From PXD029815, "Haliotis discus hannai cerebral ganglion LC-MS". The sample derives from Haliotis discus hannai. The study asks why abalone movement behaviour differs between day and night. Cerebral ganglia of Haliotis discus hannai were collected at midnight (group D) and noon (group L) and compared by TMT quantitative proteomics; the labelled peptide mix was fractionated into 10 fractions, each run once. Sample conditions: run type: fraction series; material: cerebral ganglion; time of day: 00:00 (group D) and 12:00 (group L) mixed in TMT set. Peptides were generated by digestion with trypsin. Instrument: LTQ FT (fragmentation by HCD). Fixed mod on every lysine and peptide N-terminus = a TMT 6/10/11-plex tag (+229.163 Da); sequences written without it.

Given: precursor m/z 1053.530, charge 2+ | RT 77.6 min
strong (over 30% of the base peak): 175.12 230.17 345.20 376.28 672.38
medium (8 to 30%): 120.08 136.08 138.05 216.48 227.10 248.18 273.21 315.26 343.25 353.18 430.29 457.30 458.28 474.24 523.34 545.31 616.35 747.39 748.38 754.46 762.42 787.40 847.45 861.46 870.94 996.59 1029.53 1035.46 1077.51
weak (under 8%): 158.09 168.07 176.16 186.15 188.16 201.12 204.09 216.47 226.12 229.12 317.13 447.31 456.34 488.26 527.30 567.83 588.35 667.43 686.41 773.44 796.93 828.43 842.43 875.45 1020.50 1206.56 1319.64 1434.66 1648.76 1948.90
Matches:
* DISAMQSDLEDAINAQR	90%
Modifications: only the fixed ones; Formula: C83[13C]4H145N24[15N]O33S; Intensity explained: 48%; Bond coverage: 11 of 16; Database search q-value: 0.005; Neutral mass: 2105.045 Da; Specificity: one end was not made by the enzyme
Peak assignments:
- y_1-NH3, 158.09
- y_1, 175.12
- cleaved tag, 230.17
- b_1, 345.20
- a_2, 430.29
- b_2, 458.28
- y_4, 488.26
- b_3-H2O, 527.30
- b_3, 545.31
- a_4, 588.35
- b_4, 616.35
- y_6, 672.38
- b_5, 747.39
- y_7, 787.40
- a_6, 847.45
- b_6, 875.45
- y_9, 1029.53
- b_8, 1077.51
- b_10, 1319.64
- b_11, 1434.66
- y_15, 1648.76